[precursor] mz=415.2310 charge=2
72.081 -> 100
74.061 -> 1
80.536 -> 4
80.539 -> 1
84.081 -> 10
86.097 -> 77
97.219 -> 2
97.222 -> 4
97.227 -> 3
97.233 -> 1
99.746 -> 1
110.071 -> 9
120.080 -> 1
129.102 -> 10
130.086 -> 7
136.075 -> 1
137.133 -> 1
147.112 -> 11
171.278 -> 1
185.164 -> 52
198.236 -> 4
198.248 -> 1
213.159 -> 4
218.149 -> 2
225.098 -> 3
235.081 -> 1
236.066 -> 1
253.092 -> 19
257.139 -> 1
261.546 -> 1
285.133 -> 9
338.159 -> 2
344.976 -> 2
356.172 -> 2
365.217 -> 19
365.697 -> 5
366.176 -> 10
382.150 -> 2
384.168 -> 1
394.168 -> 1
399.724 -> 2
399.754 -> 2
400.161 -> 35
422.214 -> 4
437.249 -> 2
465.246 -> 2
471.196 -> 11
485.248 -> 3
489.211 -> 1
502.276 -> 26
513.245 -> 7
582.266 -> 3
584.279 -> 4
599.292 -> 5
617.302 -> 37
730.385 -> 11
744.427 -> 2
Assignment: VIDHFAK, 0.99
Modified residues: none | Monoisotopic mass: 828.4494 Da | Backbone bonds with an ion: 6 of 6 | From protein: Putative heat shock protein 70 (Hsp70) (G4V910) | Residues: 258-264 | Taxon: Schistosoma mansoni | Measured neutral mass: 828.447 Da
Fragment assignments: y1 147.112; y2 218.149; y3 365.217; y4 502.276; y5 617.302; y6 730.385; y6++ 365.697; b2 213.159; b4 465.246; y1-H2O 129.102; y1-NH3 130.086; y4-NH3 485.248; y5-H2O 599.292; a2 185.164; a4 437.249; int. DH-CO 225.098; int. DH 253.092; int. HF-CO 257.139; int. HF 285.133; int. HFA 356.172; int. IDH 366.176; int. DHF 400.161; int. DHFA 471.196; int. IDHF 513.245; imm(V) 72.081; imm(K-NH3) 84.081; imm(L/I) 86.097; imm(H) 110.071; imm(F) 120.080

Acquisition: The sample was prepared from Schistosoma mansoni. Recorded for this sample: material: esophageal fragment of adult worm; time: adult, 45 days after mouse infection. The proteins had been digested by trypsin. The mass spectrometer used for acquisition was Q Exactive HF.